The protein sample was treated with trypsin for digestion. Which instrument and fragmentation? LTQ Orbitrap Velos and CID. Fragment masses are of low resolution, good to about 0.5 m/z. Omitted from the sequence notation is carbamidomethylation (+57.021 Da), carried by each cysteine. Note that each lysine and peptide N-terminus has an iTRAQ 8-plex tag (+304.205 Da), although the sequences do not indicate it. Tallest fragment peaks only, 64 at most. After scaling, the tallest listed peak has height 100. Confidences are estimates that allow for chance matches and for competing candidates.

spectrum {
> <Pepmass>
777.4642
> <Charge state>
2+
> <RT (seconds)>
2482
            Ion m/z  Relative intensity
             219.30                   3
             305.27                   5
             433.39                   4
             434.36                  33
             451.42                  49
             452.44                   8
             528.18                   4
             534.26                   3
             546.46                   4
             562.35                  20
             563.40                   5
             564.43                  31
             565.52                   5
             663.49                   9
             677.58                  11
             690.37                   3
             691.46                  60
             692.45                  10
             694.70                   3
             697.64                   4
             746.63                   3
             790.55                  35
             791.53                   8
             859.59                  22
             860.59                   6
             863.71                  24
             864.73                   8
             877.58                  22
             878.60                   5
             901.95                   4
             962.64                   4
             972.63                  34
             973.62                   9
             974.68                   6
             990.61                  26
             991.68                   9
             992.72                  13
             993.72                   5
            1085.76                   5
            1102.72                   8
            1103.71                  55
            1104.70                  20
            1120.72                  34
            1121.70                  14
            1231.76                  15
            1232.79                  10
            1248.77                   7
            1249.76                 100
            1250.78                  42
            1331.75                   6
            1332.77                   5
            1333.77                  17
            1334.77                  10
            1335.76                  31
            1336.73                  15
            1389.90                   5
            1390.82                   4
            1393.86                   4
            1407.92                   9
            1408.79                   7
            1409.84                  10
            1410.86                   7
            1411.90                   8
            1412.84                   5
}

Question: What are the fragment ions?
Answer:
691.46 → b3
1103.71 → b7
451.42 → y1
790.55 → b4
972.63 → b6-H2O
1120.72 → y7
434.36 → b1
564.43 → y2
990.61 → b6
863.71 → y5
877.58 → b5
859.59 → b5-H2O
562.35 → b2
1104.70 → b7 M+1
1121.70 → y7 M+1
992.72 → y6
677.58 → y3
692.45 → b3 M+1
663.49 → a3
991.68 → b6 M+1
1102.72 → y7-H2O
864.73 → y5 M+1
452.44 → y1 M+1
791.53 → b4 M+1
1085.76 → b7-H2O
563.40 → b2 M+1
565.52 → y2 M+1
878.60 → b5 M+1
993.72 → y6 M+1
962.64 → a6
433.39 → y1-H2O
546.46 → y2-H2O
746.63 → y4-H2O
534.26 → a2

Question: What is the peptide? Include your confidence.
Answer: EQEVSILK
Conf.: probable, 90%

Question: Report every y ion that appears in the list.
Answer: y1, y2, y3, y5, y6 and y7.

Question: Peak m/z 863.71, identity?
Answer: The peak at m/z 863.71 is assigned to y5, which represents the last 5 residues (VSILK), charge 1+.

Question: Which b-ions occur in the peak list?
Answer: b1, b2, b3, b4, b5, b6 and b7.